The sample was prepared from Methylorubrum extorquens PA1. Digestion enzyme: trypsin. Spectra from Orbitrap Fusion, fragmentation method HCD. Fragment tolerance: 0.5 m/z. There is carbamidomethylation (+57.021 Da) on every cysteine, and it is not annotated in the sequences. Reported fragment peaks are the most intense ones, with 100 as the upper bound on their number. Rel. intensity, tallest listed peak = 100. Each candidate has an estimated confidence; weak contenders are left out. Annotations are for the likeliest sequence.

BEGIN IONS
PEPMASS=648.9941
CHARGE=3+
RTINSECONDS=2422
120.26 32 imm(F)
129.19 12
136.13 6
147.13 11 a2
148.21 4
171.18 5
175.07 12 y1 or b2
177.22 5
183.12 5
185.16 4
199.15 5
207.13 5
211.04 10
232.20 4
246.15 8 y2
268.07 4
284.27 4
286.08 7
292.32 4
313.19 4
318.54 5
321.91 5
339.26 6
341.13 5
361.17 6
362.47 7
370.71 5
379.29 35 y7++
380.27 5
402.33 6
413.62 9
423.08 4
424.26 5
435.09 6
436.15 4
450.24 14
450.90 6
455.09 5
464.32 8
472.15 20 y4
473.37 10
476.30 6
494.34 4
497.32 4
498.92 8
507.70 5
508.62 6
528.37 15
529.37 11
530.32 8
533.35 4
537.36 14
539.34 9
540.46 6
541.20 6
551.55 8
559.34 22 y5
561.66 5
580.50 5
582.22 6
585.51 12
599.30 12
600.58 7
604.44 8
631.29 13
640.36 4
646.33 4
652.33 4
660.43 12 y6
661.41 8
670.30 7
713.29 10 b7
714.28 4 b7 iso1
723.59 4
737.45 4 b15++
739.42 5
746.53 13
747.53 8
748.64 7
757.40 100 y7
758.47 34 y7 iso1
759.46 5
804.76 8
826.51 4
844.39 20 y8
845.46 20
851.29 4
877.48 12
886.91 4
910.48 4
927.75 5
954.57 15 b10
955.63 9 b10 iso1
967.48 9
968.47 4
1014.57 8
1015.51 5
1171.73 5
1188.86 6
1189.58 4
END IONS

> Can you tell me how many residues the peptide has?
A total of 19 residues.

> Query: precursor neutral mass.
Using (m/z − 1.00728) × 3, the mass is 1943.960 Da.

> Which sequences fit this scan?
SSPLKAEPSGFSPTSPEAR (prob. 99%)

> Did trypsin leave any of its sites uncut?
1; cleavage was missed after K5.

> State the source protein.
S49 family peptidase (BK022_08455, A0A1S1P7E6), residues 174 to 192 (other genes whose proteins hold it: 1).

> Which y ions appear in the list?
y2, y4, y5, y6, y7 and y8.